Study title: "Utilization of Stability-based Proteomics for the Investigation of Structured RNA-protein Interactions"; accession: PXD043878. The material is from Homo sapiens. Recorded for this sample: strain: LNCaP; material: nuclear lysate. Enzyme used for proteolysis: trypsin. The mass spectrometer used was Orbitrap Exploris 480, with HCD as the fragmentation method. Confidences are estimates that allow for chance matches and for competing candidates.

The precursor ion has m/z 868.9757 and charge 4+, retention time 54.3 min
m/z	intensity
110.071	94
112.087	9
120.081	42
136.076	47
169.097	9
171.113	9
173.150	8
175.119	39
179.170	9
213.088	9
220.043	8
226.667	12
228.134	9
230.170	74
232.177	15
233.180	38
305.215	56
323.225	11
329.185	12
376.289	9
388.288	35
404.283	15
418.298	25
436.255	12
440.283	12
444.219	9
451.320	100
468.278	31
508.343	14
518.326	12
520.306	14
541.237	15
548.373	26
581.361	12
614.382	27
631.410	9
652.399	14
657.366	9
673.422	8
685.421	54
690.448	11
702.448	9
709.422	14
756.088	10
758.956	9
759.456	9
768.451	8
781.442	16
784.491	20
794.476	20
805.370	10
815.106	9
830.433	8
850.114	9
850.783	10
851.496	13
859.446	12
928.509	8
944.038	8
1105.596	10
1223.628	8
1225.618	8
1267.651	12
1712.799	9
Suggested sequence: [TMTpro]-YLAEFATGNDRK[TMTpro]EAAENSLVAYK[TMTpro] (confident, 99%)
Modifications: a TMTpro tag on the N-terminus, a TMTpro tag on K12 and a TMTpro tag on K23
Monoisotopic mass: 3471.8820 Da
Intensity explained: 38%
Source protein: 14-3-3 protein epsilon (YWHAE, P62258)
Protein positions: 131-153
Neutral mass: 3471.874 Da
Order not shown by the fragments: A6-N17
Marked peaks: y(1) = 451.320 | y(2) = 614.382 | y(3) = 685.421 | y(4) = 784.491 | b(1) = 468.278 | b(2) = 581.361 | b(3) = 652.399 | b(4) = 781.442 | b(5) = 928.509 | b(17)+++ = 830.433 | b(18)+++ = 859.446 | a(1) = 440.283 | immonium R-NH3 = 112.087 | immonium F = 120.081 | immonium Y = 136.076 | tag ion = 305.215